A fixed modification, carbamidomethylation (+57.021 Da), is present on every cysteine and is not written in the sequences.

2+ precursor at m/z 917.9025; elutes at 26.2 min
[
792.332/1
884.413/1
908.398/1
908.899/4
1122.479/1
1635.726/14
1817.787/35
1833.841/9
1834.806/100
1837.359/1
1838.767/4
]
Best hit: QAPSTDLGSWGHEYMR
Confidence in the match: 60%
Alternative assignments: anything else (40%)
Neutral mass: 1833.790 Da
Peak labels:
[
792.332/1 (y_6)
884.413/1 (unassigned)
908.398/1 (unassigned)
908.899/4 (p-18(2+))
1122.479/1 (y_9)
1635.726/14 (y_14)
1817.787/35 (unassigned)
1833.841/9 (unassigned)
1834.806/100 (p)
1837.359/1 (unassigned)
1838.767/4 (unassigned)
]

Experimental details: Sample origin: Periconia digitata. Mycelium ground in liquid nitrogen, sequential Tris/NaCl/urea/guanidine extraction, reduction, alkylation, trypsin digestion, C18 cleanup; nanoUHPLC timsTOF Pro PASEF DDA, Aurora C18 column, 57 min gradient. Peptides were produced with trypsin as the protease. Mass spectrometer: timsTOF Pro.